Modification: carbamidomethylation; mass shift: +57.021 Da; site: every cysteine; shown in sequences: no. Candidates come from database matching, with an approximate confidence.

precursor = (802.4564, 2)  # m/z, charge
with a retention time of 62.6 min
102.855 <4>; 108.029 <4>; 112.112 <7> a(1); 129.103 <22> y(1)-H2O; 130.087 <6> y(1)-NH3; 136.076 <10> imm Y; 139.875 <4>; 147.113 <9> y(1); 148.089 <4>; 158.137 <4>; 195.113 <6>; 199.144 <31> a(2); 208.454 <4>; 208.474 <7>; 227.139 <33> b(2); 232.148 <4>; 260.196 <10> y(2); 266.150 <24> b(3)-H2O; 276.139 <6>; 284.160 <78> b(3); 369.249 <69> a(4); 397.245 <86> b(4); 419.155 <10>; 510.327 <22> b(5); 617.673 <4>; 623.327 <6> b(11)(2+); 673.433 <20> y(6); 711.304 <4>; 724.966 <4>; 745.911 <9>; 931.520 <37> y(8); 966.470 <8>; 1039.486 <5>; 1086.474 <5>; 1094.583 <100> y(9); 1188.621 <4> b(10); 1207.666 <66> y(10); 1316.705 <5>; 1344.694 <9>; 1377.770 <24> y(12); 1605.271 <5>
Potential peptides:
- [Delta:H(2)C(2)]-ISGLIYEETRGVLK: 70%
- other: 30%

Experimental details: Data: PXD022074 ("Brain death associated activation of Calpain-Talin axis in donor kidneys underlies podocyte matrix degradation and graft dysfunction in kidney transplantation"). In terms of species, the sample is from Homo sapiens. Recorded for this sample: run type: fraction series; material: kidney cortex biopsy, pooled; fraction: gel slice 23. Cleavage enzyme: trypsin. Data acquired on Q Exactive HF.